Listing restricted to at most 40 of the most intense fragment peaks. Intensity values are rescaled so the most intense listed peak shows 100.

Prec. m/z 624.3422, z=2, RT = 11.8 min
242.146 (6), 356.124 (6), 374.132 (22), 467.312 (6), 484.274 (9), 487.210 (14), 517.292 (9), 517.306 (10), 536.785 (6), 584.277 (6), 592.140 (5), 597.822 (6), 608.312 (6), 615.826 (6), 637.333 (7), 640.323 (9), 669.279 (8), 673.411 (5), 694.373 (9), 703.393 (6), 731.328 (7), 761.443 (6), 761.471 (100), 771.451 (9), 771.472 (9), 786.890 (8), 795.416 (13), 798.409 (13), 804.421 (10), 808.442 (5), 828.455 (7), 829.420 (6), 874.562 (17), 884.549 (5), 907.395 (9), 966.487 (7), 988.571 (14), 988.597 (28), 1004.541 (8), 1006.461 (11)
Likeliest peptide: (cam)-SDNISTISILK
Reliability: very low
Fragment matches: {"761.47": "y7+", "874.56": "y8+", "988.60": "y9+", "374.13": "b3+", "487.21": "b4+", "356.12": "b3-H2O+", "615.83": "precursor-NH3++"}

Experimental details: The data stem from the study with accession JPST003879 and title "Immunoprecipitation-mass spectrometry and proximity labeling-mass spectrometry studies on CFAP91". The biological source of the sample is Mus musculus. The study asks which proteins interact with or lie close to the radial spoke 3 protein CFAP91 in mouse testis and sperm. Testis lysates from wild-type mice and from Cfap91 knockout mice rescued with a CFAP91-BioID2-3xFLAG transgene were immunoprecipitated with anti-FLAG. Sperm from the same genotypes were biotin-labelled and streptavidin pull-downs were analysed by LC-MS/MS. Conditions of this sample: method: nanoLC-MS/MS, timsTOF Pro. The proteins underwent trypsin digestion.